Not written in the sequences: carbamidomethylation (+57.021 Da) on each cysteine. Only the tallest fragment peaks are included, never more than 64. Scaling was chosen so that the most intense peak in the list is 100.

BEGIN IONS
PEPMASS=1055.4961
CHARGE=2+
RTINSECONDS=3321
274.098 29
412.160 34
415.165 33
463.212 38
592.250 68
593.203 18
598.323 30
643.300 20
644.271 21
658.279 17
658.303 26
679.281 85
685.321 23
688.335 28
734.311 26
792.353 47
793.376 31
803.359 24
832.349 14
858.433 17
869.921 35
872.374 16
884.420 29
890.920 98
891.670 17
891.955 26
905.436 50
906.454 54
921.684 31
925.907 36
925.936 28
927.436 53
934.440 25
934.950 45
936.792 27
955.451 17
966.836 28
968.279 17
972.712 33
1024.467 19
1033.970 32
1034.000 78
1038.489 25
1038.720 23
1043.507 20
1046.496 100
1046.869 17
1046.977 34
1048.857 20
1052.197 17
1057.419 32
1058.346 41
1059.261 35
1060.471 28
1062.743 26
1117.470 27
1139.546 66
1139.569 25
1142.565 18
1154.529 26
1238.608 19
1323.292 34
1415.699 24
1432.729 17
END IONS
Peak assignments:
  463.21 y5
  592.25 y6
  679.28 y7
  792.35 y8
  905.44 y9
  1139.55 y11
  1238.61 y12
  890.92 y16²⁺
  934.44 y17²⁺
  598.32 b5
  872.37 b7
  925.94 y17-NH3²⁺
  1046.50 parent-H2O²⁺
  1046.98 parent-NH3²⁺
  934.95 y17²⁺ M+1
Possible identities:
* ELSPK[+43.0058]CNVSFLLSEDGSGK: 0.40
* other: 0.60
Measured neutral mass: 2108.978 Da

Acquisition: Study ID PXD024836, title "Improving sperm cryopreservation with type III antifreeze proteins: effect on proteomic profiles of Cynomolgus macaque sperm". Conditions of this sample: organism: Macaca fascicularis; material: sperm. The digestion used trypsin. The spectra were recorded on timsTOF Pro.